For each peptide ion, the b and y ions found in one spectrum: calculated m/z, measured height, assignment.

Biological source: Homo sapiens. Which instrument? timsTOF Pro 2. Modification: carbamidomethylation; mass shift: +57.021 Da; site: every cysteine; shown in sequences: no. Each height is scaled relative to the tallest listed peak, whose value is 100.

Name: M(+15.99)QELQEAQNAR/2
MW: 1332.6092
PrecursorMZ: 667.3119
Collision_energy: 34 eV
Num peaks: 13
246.156 23 y2
276.101 61 b2
405.144 35 b3
488.258 56 y4
518.228 41 b4
559.295 41 y5
688.337 100 y6
775.329 4 b6
816.396 39 y7
846.366 35 b7
929.480 56 y8
1058.522 27 y9
1186.581 29 y10

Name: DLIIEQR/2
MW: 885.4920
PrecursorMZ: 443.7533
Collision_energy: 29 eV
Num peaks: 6
229.118 19 b2
303.178 3 y2
342.202 20 b3
432.220 40 y3
545.304 100 y4
658.388 47 y5

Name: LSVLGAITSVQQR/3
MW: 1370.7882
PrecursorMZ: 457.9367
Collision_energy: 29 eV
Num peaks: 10
416.238 37 y7++
431.236 100 y3
530.305 50 y4
541.334 46 b6
617.337 39 y5
654.419 36 b7
718.384 42 y6
831.468 30 y7
959.527 34 y9
1072.611 25 y10

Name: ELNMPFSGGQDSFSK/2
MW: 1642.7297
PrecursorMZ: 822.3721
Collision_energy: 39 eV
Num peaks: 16
243.134 74 b2
357.177 88 b3
468.245 27 y4
488.217 44 b4
583.272 32 y5
711.331 40 y6
732.339 52 b6
768.352 33 y7
819.371 9 b7
825.374 45 y8
912.406 100 y9
933.413 29 b9
1059.474 15 y10
1156.527 62 y11
1287.567 23 y12
1401.610 39 y13

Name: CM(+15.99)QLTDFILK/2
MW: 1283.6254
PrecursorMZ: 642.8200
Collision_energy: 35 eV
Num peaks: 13
260.197 83 y2
308.073 100 b2
436.132 85 b3
520.349 62 y4
549.216 58 b4
635.376 87 y5
736.424 68 y6
765.291 47 b6
849.508 59 y7
912.359 51 b7
977.567 49 y8
1025.443 40 b8
1124.602 20 y9

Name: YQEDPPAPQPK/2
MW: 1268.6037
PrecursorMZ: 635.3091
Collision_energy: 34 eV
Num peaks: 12
292.129 47 b2
421.172 30 b3
469.277 37 y4
536.199 65 b4
540.314 39 y5
633.251 51 b5
637.367 35 y6
734.420 91 y7
849.446 100 y8
898.394 11 b8
978.489 15 y9
1106.548 39 y10

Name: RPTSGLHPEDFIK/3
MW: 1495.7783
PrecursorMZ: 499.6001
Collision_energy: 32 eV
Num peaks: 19
374.697 16 y6++
375.206 20 b7++
407.265 9 y3
423.733 18 b8++
442.241 1 b4
488.254 26 b9++
499.262 14 b5
522.292 2 y4
545.767 100 b10++
612.346 48 b6
619.302 51 b11++
651.335 10 y5
675.844 15 b12++
748.388 55 y6
749.405 45 b7
1055.552 7 y9
1090.528 11 b10
1142.584 15 y10
1243.632 8 y11

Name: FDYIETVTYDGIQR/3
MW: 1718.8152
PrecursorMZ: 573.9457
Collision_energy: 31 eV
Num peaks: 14
263.103 24 b2
303.178 39 y2
416.262 72 y3
426.166 47 b3
473.283 90 y4
539.250 58 b4
588.310 71 y5
668.293 75 b5
751.373 65 y6
769.340 20 b6
852.421 100 y7
868.409 64 b7
951.489 46 y8
969.456 31 b8

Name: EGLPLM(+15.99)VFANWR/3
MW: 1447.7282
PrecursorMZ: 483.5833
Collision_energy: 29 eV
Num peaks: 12
361.198 40 y2
397.208 32 b4
470.229 32 y7++
475.241 23 y3
510.292 31 b5
546.278 57 y4
657.328 29 b6
693.347 100 y5
756.396 13 b7
792.415 22 y6
939.451 34 y7
1052.535 14 y8

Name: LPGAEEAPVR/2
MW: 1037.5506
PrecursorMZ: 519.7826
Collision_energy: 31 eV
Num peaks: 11
371.240 46 y3
442.277 59 y4
468.245 72 b5
571.320 44 y5
597.288 51 b6
668.325 29 b7
700.362 100 y6
765.378 30 b8
771.400 46 y7
828.421 72 y8
925.474 37 y9

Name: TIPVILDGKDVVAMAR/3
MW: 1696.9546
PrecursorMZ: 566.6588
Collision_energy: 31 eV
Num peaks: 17
215.139 37 b2
377.197 44 y3
448.234 49 y4
473.761 63 y9++
531.274 87 y10++
547.302 98 y5
644.358 70 y12++
646.370 77 y6
693.892 46 y13++
742.419 100 y14++
761.397 27 y7
762.429 51 b15++
889.492 27 y8
946.514 42 y9
1061.541 34 y10
1174.625 31 y11
1287.709 30 y12